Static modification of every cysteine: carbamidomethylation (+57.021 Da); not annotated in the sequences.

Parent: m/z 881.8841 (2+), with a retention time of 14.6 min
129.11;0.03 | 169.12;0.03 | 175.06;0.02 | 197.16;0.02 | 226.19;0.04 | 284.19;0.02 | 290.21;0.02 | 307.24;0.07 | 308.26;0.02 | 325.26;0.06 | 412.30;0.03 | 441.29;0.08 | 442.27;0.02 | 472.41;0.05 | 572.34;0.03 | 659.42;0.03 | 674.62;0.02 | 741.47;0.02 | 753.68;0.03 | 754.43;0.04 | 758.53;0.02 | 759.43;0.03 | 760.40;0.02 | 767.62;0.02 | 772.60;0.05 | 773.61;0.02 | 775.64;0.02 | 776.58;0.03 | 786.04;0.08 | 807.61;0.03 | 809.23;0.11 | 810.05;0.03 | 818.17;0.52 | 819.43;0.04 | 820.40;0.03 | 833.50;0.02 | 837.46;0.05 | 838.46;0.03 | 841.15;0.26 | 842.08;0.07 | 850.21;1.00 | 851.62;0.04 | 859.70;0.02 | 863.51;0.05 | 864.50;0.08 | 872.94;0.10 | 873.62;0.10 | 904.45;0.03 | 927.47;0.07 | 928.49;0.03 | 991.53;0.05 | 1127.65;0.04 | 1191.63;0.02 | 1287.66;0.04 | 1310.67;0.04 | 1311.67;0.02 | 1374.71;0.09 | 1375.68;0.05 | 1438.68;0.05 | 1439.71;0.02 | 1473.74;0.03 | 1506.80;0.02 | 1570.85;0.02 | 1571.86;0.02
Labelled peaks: 175.06 -> y1 | 226.19 -> b2 | 307.24 -> b3-H2O | 325.26 -> b3 | 412.30 -> b4 | 572.34 -> b5 | 659.42 -> b6 | 754.43 -> b7-H2O | 772.60 -> b7 | 773.61 -> b7 M+1 | 809.23 -> y14-H2O 2+ | 818.17 -> y14 2+ | 859.70 -> b8 | 872.94 -> parent-H2O 2+ | 904.45 -> y7 | 991.53 -> y8 | 1191.63 -> y10 | 1438.68 -> y12 | 1439.71 -> y12 M+1 | 1473.74 -> a13 | 1570.85 -> b14-H2O
Best match: KPVSCSISSCM[Oxidation]TM[Oxidation]SR
Reliability: 99%
PTMs: oxidation on M11 and oxidation on M13; Molecular formula: C67H119N21O26S4; Calculated mass: 1761.7518 Da; Precursor error: +1.0 ppm; Share of listed intensity explained: 33%; Source protein: Transmembrane protein (TGME49_314260, A0A125YJB2); Neutral mass: 1761.754 Da

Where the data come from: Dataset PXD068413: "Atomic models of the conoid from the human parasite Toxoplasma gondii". Sample origin: Toxoplasma gondii. Protease for the digest: trypsin. Which instrument? Orbitrap Eclipse. Fragment tolerance: 0.5 m/z.